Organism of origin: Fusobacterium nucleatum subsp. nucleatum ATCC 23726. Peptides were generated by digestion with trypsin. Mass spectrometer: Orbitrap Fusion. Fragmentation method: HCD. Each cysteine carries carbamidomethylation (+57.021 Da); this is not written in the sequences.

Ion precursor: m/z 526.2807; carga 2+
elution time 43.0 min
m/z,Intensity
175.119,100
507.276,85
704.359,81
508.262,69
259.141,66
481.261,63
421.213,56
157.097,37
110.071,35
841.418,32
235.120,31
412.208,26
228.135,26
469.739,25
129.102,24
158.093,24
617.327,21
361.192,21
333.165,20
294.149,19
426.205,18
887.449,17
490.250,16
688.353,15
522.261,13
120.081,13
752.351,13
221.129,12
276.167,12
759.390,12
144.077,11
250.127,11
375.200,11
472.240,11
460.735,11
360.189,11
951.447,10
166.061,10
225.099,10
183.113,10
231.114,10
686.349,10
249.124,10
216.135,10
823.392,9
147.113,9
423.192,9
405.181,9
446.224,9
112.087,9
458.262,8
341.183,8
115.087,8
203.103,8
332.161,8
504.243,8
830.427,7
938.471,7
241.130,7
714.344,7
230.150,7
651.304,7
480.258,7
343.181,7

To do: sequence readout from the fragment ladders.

Precursor at m/z 526.2807 and 2+, hence neutral mass 1050.547 Da.

y ladder from the C-terminus, baseline water + proton = 19.018:
y1 175.119: +156.101 = R
y3 375.200: +200.081 = a gap that fits A + E (order open)
y4 504.243: +129.043 = E
y5 617.327: +113.084 = L/I
y6 704.359: +87.032 = S
y7 841.418: +137.059 = H
y8 938.471: +97.053 = P
The whole peptide (MH+) lies 113.08 above the last y ion, matching L/I

Partial sequence: LPHSLE<gap 200.081>R. L = Leu or Ile.

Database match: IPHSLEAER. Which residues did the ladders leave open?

200.081 Da is AE, whose residues add up to 200.080.
The whole peptide comes to 1050.546 Da, against 1050.547 measured.

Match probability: 0.99
Marked peaks: y1 = 175.119; y6 = 704.359; y7++ = 421.213; H immonium = 110.071; y7 = 841.418; y7-H2O++ = 412.208; y8++ = 469.739; y1-NH3 = 158.093; y5 = 617.327; y3 = 375.200; y8-H2O++ = 460.735; y6-H2O = 686.349; R-NH3 immonium = 112.087; y4 = 504.243; y8 = 938.471
Likely interfering peptide: VGAATEVEM[Oxidation]K/2 at m/z 525.76, with y1 = 147.113; b2 = 157.097; b3 = 228.135; y2 = 294.149; y3 = 423.192; y4 = 522.261; y5 = 651.304; y6 = 752.351; y7 = 823.392; y9 = 951.447